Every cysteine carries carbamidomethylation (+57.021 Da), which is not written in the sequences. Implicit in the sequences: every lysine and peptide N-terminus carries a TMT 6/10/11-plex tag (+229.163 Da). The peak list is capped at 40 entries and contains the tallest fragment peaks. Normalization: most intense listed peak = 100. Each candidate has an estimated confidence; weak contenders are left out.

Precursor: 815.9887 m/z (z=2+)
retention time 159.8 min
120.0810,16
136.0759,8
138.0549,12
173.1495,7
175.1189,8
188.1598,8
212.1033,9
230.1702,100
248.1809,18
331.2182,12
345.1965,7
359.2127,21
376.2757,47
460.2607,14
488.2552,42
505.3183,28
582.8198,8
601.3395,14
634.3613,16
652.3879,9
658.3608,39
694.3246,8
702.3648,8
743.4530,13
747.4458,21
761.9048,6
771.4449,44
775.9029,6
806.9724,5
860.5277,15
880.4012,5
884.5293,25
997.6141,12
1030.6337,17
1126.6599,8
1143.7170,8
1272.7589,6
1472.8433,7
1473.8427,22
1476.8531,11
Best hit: EELGLILEEK (confident, 99%)
Formula: C68[13C]8H129N13[15N]2O23
Calculated mass: 1629.9595 Da
Precursor mass error: +2.1 ppm
Explained intensity: 73%
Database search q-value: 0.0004
Protein: A-kinase anchor protein 9 (AKAP9, Q99996)
Neutral mass: 1629.963 Da
Stretches of unproven order: none
Annotation: y_1 at 376.28, y_2 at 505.32, y_3 at 634.36, y_4 at 747.45, y_5 at 860.53, y_7 at 1030.63, y_8 at 1143.72, y_9 at 1272.76, b_1 at 359.21, b_2 at 488.26, b_3 at 601.34, b_4 at 658.36, b_5 at 771.44, b_6 at 884.53, b_7 at 997.61, b_8 at 1126.66, a_1 at 331.22, a_2 at 460.26, a_5 at 743.45, whole tag at 230.17

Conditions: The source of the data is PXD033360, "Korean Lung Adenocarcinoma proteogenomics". The sample originates from Homo sapiens. Recorded for this sample: material: lung tissue; clinical group: never-smoker lung adenocarcinoma without EGFR or ALK alteration; extract: tryptic peptides, high-pH reversed-phase fraction, global proteome; fraction: 5. Proteins were proteolysed with trypsin. The spectra come from Q Exactive, and fragmentation was by HCD.